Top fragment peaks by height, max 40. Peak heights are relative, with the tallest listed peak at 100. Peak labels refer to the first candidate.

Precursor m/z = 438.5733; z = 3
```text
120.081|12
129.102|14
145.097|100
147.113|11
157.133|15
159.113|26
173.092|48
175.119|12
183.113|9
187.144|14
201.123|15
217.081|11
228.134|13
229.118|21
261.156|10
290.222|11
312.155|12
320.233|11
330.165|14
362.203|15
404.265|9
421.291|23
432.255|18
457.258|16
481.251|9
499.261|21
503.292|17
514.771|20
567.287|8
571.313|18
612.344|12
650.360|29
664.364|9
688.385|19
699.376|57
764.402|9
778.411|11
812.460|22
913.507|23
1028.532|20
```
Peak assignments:
147.113,y1
261.156,y2
362.203,y3
499.261,y4
612.344,y5
699.376,y6
812.460,y7
913.507,y8
457.258,y8^2+
1028.532,y9
514.771,y9^2+
571.313,y10^2+
173.092,b2
129.102,y1-18
481.251,y4-18
145.097,a2
183.113,internal LS-18
201.123,internal LS
217.081,internal DT
229.118,internal LD
312.155,internal LDT-18
330.165,internal LDT
Possible identities:
#1 TALDTLSLHTNK (prob. 99%)
Molecular formula: C56H96N16O20 | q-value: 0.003 | Observed mass: 1312.698 Da | Peptide ends: one end was not made by the enzyme

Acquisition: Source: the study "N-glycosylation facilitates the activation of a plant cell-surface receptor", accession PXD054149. This one is from Arabidopsis thaliana. Recorded for this sample: material: seedlings, MIK2-HA gel band; genotype: 35S::MIK2-HA overexpression; time: 2 weeks; medium: 1/2 MS plates; extract: anti-HA immunoprecipitation, in-gel trypsin digest. Proteins were digested with trypsin. Acquisition details: instrument Orbitrap Fusion Lumos, fragmentation HCD.